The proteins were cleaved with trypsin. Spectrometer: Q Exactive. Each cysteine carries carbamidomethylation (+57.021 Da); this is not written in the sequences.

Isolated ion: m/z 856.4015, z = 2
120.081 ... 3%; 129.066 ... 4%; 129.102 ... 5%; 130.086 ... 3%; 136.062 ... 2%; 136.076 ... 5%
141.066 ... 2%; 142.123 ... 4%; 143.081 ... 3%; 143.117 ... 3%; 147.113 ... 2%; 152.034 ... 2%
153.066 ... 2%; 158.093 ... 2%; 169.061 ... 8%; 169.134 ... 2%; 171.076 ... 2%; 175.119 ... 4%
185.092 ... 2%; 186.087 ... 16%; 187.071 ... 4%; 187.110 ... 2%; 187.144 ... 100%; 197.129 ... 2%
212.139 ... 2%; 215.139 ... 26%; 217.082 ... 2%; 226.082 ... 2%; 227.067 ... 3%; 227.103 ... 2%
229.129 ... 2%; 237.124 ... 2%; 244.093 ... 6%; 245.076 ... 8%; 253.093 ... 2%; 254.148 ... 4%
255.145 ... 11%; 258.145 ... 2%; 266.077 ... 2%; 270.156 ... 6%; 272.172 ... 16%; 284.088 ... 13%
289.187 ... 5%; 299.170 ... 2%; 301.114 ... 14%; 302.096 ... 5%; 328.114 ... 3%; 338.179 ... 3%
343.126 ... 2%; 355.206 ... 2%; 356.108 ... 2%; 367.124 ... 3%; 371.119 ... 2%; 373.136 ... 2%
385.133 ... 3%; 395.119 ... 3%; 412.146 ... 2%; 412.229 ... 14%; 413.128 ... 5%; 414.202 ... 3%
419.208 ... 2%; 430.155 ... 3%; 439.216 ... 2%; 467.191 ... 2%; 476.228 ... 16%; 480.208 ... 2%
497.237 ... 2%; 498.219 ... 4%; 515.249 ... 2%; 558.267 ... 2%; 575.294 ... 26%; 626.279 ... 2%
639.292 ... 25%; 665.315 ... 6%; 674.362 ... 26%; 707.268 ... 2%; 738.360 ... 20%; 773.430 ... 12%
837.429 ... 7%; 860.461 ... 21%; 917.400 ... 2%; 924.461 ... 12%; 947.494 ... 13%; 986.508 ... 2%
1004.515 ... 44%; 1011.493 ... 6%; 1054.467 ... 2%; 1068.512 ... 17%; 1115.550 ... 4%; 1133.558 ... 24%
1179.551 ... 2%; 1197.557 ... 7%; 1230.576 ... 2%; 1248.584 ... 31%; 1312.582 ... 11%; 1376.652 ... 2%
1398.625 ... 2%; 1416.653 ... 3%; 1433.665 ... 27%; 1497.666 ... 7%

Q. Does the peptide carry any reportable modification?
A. Yes, specifically oxidation on M14.

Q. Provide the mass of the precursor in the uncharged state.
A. 1710.788 Da = 2 × (m/z − 1.00728).

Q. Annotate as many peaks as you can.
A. y1 +R at 175.119, y2 +P at 272.172, y3 +M[+15.9949] at 419.208, y4 +G at 476.228, y5 +Y at 639.292, y6 +V at 738.360, y7 +V at 837.429, y8 +S at 924.461, y9 +S at 1011.493, y10 +G at 1068.512, y11 +E at 1197.557, y12 +D at 1312.582, y14 +GQ at 1497.666, b2 +TI at 215.139, b5 +GQD at 515.249, y1-NH3 at 158.093, y2-NH3 at 255.145, y3-CH4SO at 355.206, y4-CH4SO at 412.229, y5-CH4SO at 575.294, y6-CH4SO at 674.362, y7-CH4SO at 773.430, y8-CH4SO at 860.461, y9-CH4SO at 947.494, y10-CH4SO at 1004.515, y11-CH4SO at 1133.558, y11-H2O at 1179.551, y12-CH4SO at 1248.584, y13-CH4SO at 1376.652, y14-CH4SO at 1433.665, b2-H2O at 197.129, b3-H2O at 254.148, b5-H2O at 497.237, b5-NH3 at 498.219, b6-H2O at 626.279, a2 at 187.144, internal EG-H2O at 169.061, internal GQ at 186.087, internal EG at 187.071, internal SV at 187.110, internal DE-CO at 217.082, internal DE-H2O at 227.067, internal QD at 244.093, internal DE at 245.076, internal DEG-H2O at 284.088, internal IGQ at 299.170, internal GQD at 301.114, internal DEG at 302.096, internal QDE at 373.136, internal GQDE at 430.155, immonium Y at 136.076

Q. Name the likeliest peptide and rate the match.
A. TIGQDEGSSVVYGM[+15.9949]PR
Certainty: very strong
Other contenders: none

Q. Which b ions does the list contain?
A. b2 and b5.